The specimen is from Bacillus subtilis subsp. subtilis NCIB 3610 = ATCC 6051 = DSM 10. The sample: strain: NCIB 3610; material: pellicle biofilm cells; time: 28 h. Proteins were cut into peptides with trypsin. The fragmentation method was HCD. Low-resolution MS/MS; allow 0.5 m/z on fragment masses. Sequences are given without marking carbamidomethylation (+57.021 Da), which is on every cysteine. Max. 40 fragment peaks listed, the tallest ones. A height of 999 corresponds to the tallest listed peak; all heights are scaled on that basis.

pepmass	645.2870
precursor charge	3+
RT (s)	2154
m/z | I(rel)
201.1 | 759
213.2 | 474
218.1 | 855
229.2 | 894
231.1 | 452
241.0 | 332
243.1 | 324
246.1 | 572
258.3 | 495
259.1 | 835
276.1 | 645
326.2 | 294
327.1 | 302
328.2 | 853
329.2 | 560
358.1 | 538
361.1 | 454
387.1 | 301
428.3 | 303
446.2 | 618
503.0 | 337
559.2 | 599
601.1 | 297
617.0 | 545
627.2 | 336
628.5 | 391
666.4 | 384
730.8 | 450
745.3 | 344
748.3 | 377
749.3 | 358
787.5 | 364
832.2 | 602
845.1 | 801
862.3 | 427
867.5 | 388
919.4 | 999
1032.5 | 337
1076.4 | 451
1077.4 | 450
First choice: NMDLEVNNHMAM[Oxidation]LEEK (0.55) or NMDLEVNNHM[Oxidation]AMLEEK (0.40)
Same sequence; the site is what is uncertain.
Protein: Translation initiation factor IF-2 (infB, P17889); Protein positions: 26-41; Precursor neutral mass: 1932.839 Da
Peak labels, assuming the first: {"a2": 218.1, "b2": 246.1, "y2": 276.1, "b3": 361.1, "y8²⁺": 503.0, "y10²⁺": 617.0, "y11²⁺": 666.4, "y12²⁺": 730.8, "y13²⁺": 787.5, "y14²⁺": 845.1, "y7": 867.5}